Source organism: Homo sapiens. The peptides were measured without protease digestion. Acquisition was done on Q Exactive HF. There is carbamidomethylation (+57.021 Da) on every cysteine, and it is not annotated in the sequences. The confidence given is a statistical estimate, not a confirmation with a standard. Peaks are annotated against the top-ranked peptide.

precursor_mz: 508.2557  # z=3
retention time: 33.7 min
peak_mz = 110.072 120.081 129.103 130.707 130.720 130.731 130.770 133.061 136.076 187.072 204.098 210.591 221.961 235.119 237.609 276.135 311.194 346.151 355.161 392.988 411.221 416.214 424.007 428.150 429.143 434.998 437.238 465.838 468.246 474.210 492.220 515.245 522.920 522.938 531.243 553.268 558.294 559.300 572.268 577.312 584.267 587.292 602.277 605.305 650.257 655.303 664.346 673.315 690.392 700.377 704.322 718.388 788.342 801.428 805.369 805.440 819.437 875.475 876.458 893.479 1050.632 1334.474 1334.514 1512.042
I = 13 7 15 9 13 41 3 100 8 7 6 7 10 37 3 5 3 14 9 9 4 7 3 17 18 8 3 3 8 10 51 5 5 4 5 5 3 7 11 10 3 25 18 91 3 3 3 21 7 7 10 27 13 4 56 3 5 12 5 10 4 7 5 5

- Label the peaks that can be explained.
  133.061	y1 +N
204.098	y2 +A
704.322	y7
805.369	y8 +T
235.119	b2 +HP
492.220	b4 +EQ
605.305	b5 +L
718.388	b6 +I
819.437	b7 +T
876.458	b8 +G
187.072	y2-NH3
788.342	y8-NH3
346.151	b3-H2O
474.210	b4-H2O
237.609	b4-H2O++
587.292	b5-H2O
700.377	b6-H2O
801.428	b7-H2O
558.294	b10-H2O++
577.312	a5
690.392	a6
355.161	internal PEQ
416.214	internal TGKE
468.246	internal PEQL
110.072	immonium H

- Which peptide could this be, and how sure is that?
  HPEQLITGKEDAAN (high, 99%)

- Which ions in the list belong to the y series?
  y1, y2, y7 and y8.

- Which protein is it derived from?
  Tubulin alpha-1A chain (TUBA1A, Q71U36), residues 88 to 101; the same sequence is also encoded elsewhere (other genes: 6).

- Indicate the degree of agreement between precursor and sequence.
  The calculated m/z equals 508.2547; accordingly, the error equals +1.9 ppm.

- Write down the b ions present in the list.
  b2, b4, b5, b6, b7 and b8.